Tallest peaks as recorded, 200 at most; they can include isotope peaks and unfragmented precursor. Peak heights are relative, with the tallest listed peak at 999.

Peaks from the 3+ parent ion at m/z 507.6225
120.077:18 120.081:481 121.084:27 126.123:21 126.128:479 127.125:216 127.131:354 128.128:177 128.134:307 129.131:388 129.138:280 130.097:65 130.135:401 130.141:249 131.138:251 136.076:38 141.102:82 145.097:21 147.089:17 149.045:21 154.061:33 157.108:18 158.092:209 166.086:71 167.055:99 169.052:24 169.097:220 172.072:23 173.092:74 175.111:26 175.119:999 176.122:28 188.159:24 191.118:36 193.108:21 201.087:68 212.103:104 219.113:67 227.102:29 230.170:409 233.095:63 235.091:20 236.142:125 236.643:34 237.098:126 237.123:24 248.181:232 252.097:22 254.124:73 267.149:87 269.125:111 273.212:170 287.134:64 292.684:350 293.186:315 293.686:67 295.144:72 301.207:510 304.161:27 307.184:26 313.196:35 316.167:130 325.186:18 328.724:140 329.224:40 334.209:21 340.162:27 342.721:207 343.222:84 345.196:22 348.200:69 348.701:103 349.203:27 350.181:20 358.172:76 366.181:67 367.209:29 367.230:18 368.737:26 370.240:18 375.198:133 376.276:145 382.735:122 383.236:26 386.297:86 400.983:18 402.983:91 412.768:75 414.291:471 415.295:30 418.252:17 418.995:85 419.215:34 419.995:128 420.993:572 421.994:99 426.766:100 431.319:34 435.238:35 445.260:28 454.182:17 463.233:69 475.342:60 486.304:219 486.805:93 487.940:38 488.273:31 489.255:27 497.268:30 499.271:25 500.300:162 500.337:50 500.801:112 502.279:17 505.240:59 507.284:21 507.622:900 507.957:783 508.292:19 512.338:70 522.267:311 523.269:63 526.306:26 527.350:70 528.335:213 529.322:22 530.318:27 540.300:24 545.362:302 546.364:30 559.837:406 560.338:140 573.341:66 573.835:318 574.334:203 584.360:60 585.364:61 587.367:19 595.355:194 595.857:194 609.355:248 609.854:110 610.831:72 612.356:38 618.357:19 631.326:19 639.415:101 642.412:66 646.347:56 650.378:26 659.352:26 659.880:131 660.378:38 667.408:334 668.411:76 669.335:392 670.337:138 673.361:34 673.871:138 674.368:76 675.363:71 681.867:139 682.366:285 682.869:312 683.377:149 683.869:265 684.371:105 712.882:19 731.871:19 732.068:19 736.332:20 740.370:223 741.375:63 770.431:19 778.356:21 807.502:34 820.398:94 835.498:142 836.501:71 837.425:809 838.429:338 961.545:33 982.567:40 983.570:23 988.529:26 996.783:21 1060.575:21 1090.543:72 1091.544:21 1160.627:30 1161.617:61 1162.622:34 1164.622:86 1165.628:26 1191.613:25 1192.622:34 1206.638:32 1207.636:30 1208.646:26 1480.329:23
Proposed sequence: (tmt)-ALNRPAFFAER [very high]
Formula: C67[13C]4H110N19[15N]O17; Calculated monoisotopic mass: 1519.8462 Da; Precursor error: -0.4 ppm; Species: Homo sapiens; Neutral mass: 1519.846 Da; Cleavage: one end was not made by the enzyme
Peaks accounted for: 120.081 = imm. F; 121.084 = imm. F M+1; 126.123 = reporter; 126.128 = reporter; 127.125 = reporter; 127.131 = reporter; 128.128 = reporter; 128.134 = reporter; 129.131 = reporter; 129.138 = reporter; 130.135 = reporter; 130.141 = reporter; 131.138 = reporter; 141.102 = int(PA-CO); 157.108 = y1-H2O; 158.092 = y1-NH3; 169.097 = int(PA); 173.092 = int(AE-CO); 175.119 = y1; 176.122 = y1 M+1; 191.118 = int(AF-CO); 201.087 = int(AE); 219.113 = int(AF); 230.170 = cleaved tag; 267.149 = int(FF-CO); 273.212 = a1; 287.134 = y2-NH3; 295.144 = int(FF); 301.207 = b1; 304.161 = y2; 316.167 = int(PAF); 334.209 = b4-NH3++; 342.721 = b4++; 343.222 = b4++ M+1; 358.172 = y3-NH3; 366.181 = int(AFF); 375.198 = y3; 382.735 = b5-NH3++; 383.236 = b5-NH3++ M+1; 386.297 = a2; 414.291 = b2; 415.295 = b2 M+1; 418.252 = b6-NH3++; 419.215 = y7++; 426.766 = b6++; 463.233 = int(PAFF); 497.268 = y8++; 500.300 = b7++; 500.337 = a3; 500.801 = b7++ M+1; 505.240 = y4-NH3; 507.622 = p+++; 507.957 = p+++ M+1; 508.292 = p+++ M+2; 522.267 = y4; 523.269 = y4 M+1; 528.335 = b3; 573.835 = b8++; 574.334 = b8++ M+1; 609.355 = b9++; 609.854 = b9++ M+1; 610.831 = y10++; 667.408 = b4-NH3; 668.411 = b4-NH3 M+1; 669.335 = y5; 670.337 = y5 M+1; 673.871 = b10++; 674.368 = b10++ M+1; 740.370 = y6; 741.375 = y6 M+1; 820.398 = y7-NH3; 835.498 = b6-NH3; 836.501 = b6-NH3 M+1; 837.425 = y7; 838.429 = y7 M+1; 982.567 = b7-NH3; 983.570 = b7-NH3 M+1; 1090.543 = y9-NH3; 1091.544 = y9-NH3 M+1

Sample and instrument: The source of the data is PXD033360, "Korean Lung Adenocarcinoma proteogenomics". This sample is of Homo sapiens origin. The sample: material: lung tissue; clinical group: never-smoker lung adenocarcinoma without EGFR or ALK alteration; extract: tryptic peptides, high-pH reversed-phase fraction, global proteome; fraction: 10. The proteins underwent trypsin digestion. The peptide ions were fragmented by HCD; the mass spectrometer was Q Exactive.